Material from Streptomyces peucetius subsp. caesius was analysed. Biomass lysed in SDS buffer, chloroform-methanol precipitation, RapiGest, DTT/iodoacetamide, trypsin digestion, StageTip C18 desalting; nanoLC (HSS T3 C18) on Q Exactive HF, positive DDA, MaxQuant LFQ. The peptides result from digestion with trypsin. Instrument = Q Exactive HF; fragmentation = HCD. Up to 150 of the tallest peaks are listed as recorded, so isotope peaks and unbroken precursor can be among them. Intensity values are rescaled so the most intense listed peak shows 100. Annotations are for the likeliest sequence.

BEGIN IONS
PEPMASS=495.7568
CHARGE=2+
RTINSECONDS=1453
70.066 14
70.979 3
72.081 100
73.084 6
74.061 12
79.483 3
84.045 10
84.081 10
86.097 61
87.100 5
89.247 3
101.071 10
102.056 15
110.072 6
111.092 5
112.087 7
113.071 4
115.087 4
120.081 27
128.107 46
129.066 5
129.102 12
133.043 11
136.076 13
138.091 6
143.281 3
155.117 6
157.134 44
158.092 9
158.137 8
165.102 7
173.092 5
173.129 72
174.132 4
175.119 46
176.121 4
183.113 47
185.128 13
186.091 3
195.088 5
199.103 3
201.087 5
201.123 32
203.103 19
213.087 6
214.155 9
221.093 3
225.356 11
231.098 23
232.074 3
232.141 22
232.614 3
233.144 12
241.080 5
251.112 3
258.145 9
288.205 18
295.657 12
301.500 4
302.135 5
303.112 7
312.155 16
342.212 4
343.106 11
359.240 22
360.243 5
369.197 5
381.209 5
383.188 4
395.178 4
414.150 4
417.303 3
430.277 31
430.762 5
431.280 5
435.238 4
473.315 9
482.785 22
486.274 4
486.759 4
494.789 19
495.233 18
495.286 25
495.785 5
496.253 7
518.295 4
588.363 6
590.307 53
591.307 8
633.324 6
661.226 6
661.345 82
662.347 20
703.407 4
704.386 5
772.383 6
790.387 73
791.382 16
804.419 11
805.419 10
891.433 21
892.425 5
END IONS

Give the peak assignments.
y(1) +R = 175.119; y(2) +L = 288.205; y(3) +A = 359.240; y(4) +A = 430.277; y(5) +C(cam) = 590.307; y(5)^2 = 295.657; y(6) +A = 661.345; y(7) +E = 790.387; y(8) +T = 891.433; b(2) +VT = 201.123; y(1)-17 = 158.092; y(3)-17 = 342.212; y(7)-18 = 772.383; b(2)-18 = 183.113; b(3)-18 = 312.155; a(2) = 173.129; int(AL-28) = 157.134; int(EA-28) = 173.092; int(AL) = 185.128; int(EA) = 201.087; int(TE-28) = 203.103; int(TE-18) = 213.087; int(TE) = 231.098; int(AC(cam)) = 232.074; int(TEA) = 302.135; int(AC(cam)A) = 303.112; V immonium = 72.081; T immonium = 74.061; E-18 immonium = 84.045; L/I immonium = 86.097; E immonium = 102.056; R-17 immonium = 112.087; C(cam) immonium = 133.043; V immonium+i = 73.084; L/I immonium+i = 87.100; int(AL-28)+i = 158.137; a(2)+i = 174.132; y(1)+i = 176.121; y(3)+i = 360.243; y(4)+i = 431.280; y(5)+i = 591.307; y(6)+i = 662.347

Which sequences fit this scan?
VTEAC(cam)AALR
Conf.: very high, 99%
Other contenders: nothing close

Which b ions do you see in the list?
b2.